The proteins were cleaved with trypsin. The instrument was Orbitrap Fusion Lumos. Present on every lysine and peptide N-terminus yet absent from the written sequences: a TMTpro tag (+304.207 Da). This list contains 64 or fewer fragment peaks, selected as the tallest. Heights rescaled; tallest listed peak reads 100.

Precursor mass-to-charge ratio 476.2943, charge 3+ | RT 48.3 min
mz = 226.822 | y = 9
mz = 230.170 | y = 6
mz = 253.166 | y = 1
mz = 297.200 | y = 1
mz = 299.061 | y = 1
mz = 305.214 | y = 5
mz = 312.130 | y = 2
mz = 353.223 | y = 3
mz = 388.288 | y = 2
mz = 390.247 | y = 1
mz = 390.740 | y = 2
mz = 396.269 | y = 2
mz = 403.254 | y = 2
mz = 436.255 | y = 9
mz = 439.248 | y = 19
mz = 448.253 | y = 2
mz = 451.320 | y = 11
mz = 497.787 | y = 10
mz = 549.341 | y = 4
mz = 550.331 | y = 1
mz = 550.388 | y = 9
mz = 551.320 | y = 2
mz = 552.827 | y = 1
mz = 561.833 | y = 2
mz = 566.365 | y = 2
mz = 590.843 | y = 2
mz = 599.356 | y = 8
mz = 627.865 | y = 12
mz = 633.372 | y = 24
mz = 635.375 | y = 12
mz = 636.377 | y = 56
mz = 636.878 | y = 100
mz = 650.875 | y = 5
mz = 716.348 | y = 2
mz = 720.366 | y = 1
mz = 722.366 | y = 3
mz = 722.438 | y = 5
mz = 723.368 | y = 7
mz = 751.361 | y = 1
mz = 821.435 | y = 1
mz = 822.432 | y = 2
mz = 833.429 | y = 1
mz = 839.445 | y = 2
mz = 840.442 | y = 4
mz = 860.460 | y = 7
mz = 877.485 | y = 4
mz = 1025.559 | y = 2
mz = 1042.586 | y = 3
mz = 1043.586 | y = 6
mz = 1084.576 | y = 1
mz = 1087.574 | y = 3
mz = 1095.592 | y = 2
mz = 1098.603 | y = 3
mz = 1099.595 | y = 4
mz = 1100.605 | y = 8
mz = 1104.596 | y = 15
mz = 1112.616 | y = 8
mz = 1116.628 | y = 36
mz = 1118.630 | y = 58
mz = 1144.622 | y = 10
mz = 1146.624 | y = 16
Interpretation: MLRGDVK [probable]
Chemical formula: C50[13C]14H113N13[15N]4O16S
Error: -0.9 ppm
Explained intensity: 14%
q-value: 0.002
Measured neutral mass: 1425.861 Da
Stretches of unproven order: G4-D5
Peak labels:
- y1, 451.320
- y2, 550.388
- y4, 722.438
- b1, 436.255
- b2, 549.341
- b3^2, 353.223
- b5, 877.485
- b5^2, 439.248
- b5-NH3, 860.460
- cleaved tag, 305.214